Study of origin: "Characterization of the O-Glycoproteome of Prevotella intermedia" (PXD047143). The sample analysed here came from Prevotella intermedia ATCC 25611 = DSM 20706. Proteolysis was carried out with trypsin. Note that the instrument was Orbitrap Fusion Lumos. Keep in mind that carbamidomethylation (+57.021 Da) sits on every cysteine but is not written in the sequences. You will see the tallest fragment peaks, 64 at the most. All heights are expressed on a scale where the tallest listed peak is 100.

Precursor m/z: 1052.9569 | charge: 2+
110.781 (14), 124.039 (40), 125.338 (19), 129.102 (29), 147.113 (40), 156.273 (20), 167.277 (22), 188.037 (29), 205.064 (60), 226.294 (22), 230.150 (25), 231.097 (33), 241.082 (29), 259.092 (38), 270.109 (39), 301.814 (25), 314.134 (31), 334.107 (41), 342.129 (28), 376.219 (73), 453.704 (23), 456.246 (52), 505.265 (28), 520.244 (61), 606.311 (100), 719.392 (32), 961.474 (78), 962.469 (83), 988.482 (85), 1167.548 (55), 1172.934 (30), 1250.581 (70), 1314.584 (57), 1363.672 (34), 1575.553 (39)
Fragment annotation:
  147.113 y1 +K
  376.219 y3 +TQ
  505.265 y4 +E
  606.311 y5 +T
  719.392 y6 +I
  1167.548 y10
  1314.584 y11 +M[Oxidation]
  205.064 b2 +GM[Oxidation]
  334.107 b3 +E
  129.102 y1-H2O
  1250.581 y11-CH4SO
  1363.672 y12-CH4SO
  270.109 b3-CH4SO
Top hit: GM[Oxidation]EETNLM[Oxidation]DGFEITETQK (low, 50%) or GM[Oxidation]EETNLM[Oxidation]DGFELTETQK (low, 50%)
Mass alone cannot separate the I and L versions.
Observed mass: 2103.899 Da